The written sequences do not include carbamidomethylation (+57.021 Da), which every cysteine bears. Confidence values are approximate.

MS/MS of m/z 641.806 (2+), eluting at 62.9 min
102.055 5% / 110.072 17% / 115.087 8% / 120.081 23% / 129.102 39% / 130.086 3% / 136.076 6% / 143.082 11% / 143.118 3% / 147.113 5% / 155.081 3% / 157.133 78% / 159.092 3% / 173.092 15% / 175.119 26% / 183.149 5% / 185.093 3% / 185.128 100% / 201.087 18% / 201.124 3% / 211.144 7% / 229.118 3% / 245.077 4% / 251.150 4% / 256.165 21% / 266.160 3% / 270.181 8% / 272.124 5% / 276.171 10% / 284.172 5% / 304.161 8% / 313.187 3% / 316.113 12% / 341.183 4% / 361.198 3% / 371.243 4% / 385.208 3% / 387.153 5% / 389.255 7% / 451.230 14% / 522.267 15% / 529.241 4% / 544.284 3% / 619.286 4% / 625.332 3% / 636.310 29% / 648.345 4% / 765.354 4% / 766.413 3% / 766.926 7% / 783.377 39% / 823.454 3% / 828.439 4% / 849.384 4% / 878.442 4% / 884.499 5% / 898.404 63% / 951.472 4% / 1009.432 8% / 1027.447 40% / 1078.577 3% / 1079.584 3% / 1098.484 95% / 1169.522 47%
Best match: IAAEDFNAFER
How sure: high
PTMs: none | Calculated monoisotopic mass: 1281.5990 Da | Share of listed intensity explained: 77% | Bond coverage: 10 of 10 | Order not shown by the fragments: none
Fragment annotation:
102.055 5% imm E / 110.072 17% ? / 115.087 8% int AA-28 / 120.081 23% imm F / 129.102 39% ? / 130.086 3% ? / 136.076 6% ? / 143.082 11% int AA / 143.118 3% ? / 147.113 5% ? / 155.081 3% ? / 157.133 78% a2 / 159.092 3% ? / 173.092 15% int AE-28 / 175.119 26% y1 / 183.149 5% ? / 185.093 3% ? / 185.128 100% b2 / 201.087 18% int AE / 201.124 3% ? / 211.144 7% ? / 229.118 3% ? / 245.077 4% int ED / 251.150 4% ? / 256.165 21% b3 / 266.160 3% ? / 270.181 8% ? / 272.124 5% int AAE / 276.171 10% ? / 284.172 5% ? / 304.161 8% y2 / 313.187 3% ? / 316.113 12% int AED / 341.183 4% ? / 361.198 3% ? / 371.243 4% ? / 385.208 3% b4 / 387.153 5% int AAED / 389.255 7% ? / 451.230 14% y3 / 522.267 15% y4 / 529.241 4% ? / 544.284 3% ? / 619.286 4% y5-17 / 625.332 3% ? / 636.310 29% y5 / 648.345 4% ? / 765.354 4% ? / 766.413 3% ? / 766.926 7% ? / 783.377 39% y6 / 823.454 3% ? / 828.439 4% ? / 849.384 4% ? / 878.442 4% ? / 884.499 5% ? / 898.404 63% y7 / 951.472 4% ? / 1009.432 8% y8-18 / 1027.447 40% y8 / 1078.577 3% ? / 1079.584 3% ? / 1098.484 95% y9 / 1169.522 47% y10

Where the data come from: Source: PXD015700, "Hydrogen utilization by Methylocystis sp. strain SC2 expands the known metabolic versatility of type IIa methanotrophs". The sample under study is from Methylocystis hydrogenophila. Sample details: strain: SC2; material: cells. The digestion used trypsin. The mass spectrometer was Q Exactive.